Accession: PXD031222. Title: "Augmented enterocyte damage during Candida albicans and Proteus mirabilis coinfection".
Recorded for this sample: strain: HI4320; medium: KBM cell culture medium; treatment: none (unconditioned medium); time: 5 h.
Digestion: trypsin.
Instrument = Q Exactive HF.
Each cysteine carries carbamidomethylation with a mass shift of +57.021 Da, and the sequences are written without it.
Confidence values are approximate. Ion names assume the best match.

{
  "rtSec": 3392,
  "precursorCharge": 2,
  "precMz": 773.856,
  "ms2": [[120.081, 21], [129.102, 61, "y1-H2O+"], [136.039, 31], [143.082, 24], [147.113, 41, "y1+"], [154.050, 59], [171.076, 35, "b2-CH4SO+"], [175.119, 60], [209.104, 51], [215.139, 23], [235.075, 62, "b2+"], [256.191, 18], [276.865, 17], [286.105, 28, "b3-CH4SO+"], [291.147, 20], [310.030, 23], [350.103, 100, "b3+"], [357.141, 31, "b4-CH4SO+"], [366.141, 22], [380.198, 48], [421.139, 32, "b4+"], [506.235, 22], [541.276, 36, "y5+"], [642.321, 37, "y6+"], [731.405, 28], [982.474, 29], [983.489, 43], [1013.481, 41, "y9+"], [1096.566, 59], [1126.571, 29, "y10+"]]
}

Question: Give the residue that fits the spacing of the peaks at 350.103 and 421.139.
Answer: The spacing comes out at 71.036. That corresponds to alanine (A), residue mass 71.037.

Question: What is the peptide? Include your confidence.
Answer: SM[Oxidation]DALEELTGHAEK, probability 0.99